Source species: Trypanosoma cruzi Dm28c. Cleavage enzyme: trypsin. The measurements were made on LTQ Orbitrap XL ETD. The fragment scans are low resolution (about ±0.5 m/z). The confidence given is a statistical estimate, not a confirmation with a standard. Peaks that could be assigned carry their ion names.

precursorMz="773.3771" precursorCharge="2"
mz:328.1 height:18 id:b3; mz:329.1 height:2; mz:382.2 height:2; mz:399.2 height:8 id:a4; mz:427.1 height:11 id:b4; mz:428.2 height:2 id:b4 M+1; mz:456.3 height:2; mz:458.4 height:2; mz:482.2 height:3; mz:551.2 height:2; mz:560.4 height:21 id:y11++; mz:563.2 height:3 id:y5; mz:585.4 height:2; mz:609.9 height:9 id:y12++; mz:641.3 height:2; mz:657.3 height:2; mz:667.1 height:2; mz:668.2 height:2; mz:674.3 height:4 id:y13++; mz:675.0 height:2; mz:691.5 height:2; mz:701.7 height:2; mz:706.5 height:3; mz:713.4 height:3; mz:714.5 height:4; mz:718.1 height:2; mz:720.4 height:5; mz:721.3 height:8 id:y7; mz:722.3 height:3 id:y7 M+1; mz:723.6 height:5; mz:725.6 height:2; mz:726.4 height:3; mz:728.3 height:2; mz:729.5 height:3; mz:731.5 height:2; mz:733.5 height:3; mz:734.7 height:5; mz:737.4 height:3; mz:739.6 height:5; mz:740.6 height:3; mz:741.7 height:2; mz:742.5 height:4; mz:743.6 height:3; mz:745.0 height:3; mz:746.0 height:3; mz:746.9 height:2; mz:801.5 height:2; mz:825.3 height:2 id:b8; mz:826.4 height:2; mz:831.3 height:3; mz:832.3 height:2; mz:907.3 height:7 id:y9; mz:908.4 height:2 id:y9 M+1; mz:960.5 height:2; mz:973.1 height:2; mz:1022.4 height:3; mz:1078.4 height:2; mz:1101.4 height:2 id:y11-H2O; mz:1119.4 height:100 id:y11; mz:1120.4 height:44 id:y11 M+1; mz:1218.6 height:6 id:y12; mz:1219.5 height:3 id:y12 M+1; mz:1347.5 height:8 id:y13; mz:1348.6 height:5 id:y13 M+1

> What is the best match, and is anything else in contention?
VVEVPDGEGTGMEVK
Conf.: 0.99

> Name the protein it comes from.
Retrotransposon hot spot (RHS) protein (TCDM_11412, V5AK41), residues 339 to 353; it is shared, with other genes numbering 3.

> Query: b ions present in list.
b3, b4 and b8.

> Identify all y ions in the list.
y5, y7, y9, y11, y12 and y13.

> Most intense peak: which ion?
m/z 1119.4 is labelled y11, which refers to the last 11 residues (PDGEGTGMEVK), charge 1+.